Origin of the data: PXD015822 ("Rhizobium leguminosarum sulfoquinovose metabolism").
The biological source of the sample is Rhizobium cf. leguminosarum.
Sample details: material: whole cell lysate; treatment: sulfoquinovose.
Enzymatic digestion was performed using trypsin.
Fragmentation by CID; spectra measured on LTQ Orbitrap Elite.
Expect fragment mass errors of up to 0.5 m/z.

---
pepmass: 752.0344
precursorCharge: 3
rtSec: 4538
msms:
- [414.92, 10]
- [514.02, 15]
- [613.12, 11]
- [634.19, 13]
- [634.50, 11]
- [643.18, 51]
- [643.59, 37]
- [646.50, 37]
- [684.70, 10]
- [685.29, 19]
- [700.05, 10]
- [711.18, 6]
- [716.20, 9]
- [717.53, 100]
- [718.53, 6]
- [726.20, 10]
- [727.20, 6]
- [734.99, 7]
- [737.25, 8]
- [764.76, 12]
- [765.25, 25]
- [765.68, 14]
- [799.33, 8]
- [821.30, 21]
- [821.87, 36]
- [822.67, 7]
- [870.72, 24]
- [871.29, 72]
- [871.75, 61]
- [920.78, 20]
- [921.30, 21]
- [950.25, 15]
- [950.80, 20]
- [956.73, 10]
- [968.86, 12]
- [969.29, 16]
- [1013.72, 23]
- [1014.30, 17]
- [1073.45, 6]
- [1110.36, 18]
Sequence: DIDAVVIC[+57.0215]TPTDTHADLIER (high)
PTMs: carbamidomethylation on C8
Monoisotopic mass: 2253.0947 Da
Mass error: -5.9 ppm
Share of listed intensity explained: 27%
Bonds covered: 8 of 19
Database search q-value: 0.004
Measured neutral mass: 2253.081 Da
Labelled peaks:
b6: 613.12
y11 2+: 634.19
y12 2+: 685.29
y6: 716.20
y13 2+: 765.25
y14 2+: 821.87
y15 2+: 871.29
y16 2+: 920.78
y18 2+: 1013.72